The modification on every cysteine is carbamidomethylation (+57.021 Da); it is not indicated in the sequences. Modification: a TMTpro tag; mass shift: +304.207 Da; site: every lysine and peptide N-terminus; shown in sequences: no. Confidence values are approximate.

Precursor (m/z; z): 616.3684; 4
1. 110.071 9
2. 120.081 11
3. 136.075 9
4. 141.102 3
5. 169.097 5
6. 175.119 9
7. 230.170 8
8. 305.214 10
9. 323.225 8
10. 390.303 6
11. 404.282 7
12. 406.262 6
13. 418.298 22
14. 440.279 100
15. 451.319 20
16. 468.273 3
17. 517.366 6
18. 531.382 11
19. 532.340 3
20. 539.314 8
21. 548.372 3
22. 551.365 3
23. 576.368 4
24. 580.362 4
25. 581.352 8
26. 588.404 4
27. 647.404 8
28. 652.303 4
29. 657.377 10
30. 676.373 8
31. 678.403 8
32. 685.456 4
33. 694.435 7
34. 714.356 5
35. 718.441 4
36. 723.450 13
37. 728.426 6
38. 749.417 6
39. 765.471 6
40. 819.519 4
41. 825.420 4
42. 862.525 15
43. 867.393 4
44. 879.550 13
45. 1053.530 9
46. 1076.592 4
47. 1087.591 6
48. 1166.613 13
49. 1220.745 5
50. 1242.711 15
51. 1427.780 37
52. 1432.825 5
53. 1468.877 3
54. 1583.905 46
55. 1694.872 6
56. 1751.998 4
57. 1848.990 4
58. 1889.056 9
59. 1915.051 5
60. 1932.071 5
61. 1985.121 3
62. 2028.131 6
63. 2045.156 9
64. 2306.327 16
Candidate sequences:
1) IIGATNRPDIIDPAILRPGR (high, 99%)
PTMs: only the fixed ones | Chemical formula: C103[13C]7H189N31[15N]2O30 | Error: -0.4 ppm | Matched intensity: 53% | Bonds covered: 10 of 19 | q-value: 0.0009 | Protein's organism: Mus musculus | Precursor neutral mass: 2461.444 Da | Termini: one end was not made by the enzyme
Annotation:
- 440.279: y8^2+
- 1583.905: b12
- 418.298: b1
- 1242.711: b9
- 862.525: y8-NH3
- 879.550: y8
- 531.382: b2
- 305.214: intact tag
- 175.119: y1
- 2045.156: y19
- 678.403: b10^2+
- 581.352: y5-NH3
- 694.435: y6-NH3
- 390.303: a1
- 765.471: y7-NH3
- 2028.131: y19-NH3
- 1432.825: y13
- 169.097: internal PA
- 1932.071: y18
- 1220.745: y11
- 1915.051: y18-NH3
- 1751.998: b14
- 588.404: b3
- 1468.877: b11
- 551.365: internal PAILR
- 141.102: internal PA-CO

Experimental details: Material from Mus musculus was analysed. The sample: material: chondrocytes; extract: total protein (unenriched); fraction: 02. Digestion enzyme: trypsin. Instrument | Orbitrap Fusion Lumos.